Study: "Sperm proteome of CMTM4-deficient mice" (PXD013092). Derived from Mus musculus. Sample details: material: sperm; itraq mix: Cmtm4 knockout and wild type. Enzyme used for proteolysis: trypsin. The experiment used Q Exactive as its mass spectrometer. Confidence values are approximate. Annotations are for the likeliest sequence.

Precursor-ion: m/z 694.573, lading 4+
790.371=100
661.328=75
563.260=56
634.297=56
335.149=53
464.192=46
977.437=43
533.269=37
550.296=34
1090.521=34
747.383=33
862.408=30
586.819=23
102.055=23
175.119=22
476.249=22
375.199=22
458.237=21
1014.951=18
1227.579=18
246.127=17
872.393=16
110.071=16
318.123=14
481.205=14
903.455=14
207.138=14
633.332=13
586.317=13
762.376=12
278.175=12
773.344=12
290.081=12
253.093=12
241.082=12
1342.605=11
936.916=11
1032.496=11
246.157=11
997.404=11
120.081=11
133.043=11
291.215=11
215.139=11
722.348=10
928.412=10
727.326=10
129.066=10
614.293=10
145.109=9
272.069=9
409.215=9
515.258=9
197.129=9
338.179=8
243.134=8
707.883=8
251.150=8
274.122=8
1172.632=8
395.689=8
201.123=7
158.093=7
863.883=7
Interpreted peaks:
ion	m/z
y1 +R	175.119
y2 +C[Carbamidomethyl]	335.149
y3 +E	464.192
y4 +V	563.260
y5 +A	634.297
y6 +L	747.383
y7 +D	862.408
y8 +D	977.437
y9 +L	1090.521
y10 +H	1227.579
y10^2+	614.293
y11 +D	1342.605
y14^2+ +C[Carbamidomethyl]LQ	872.393
y15^2+ +E	936.916
b1 +[iTRAQ4plex]-T	246.157
b2 +E	375.199
b3 +T	476.249
b4 +G	533.269
b5 +Q	661.328
b6 +E	790.371
b7 +L	903.455
b8 +E	1032.496
b16^2+	1014.951
y1-NH3	158.093
y2-NH3	318.123
y12-NH3^2+	727.326
y14-NH3^2+	863.883
b3-H2O	458.237
b4-H2O	515.258
b6-NH3	773.344
a5	633.332
a6	762.376
internal EL-CO	215.139
internal EL	243.134
internal C[Carbamidomethyl]L-CO	246.127
internal HL	251.150
internal DH	253.093
internal EC[Carbamidomethyl]-H2O	272.069
internal C[Carbamidomethyl]L	274.122
internal EC[Carbamidomethyl]	290.081
internal DHLD	481.205
Imm-E	102.055
Imm-H	110.071
Imm-C(cam)	133.043
intact tag	145.109
Sequence: [iTRAQ4plex]-TETGQELEC[Carbamidomethyl]LQDHLDDLAVEC[Carbamidomethyl]R (almost certain)
PTMs: an iTRAQ 4-plex tag on the N-terminus, carbamidomethylation on C9 and carbamidomethylation on C21
Elemental formula: C110[13C]3H183N32[15N]O44S2
Monoisotopic mass: 2774.2609 Da
Protein: Golgi apparatus protein 1 (Glg1, Q61543)
Location: 647-668
Neutral mass: 2774.263 Da
Order not shown by the fragments: C9-Q11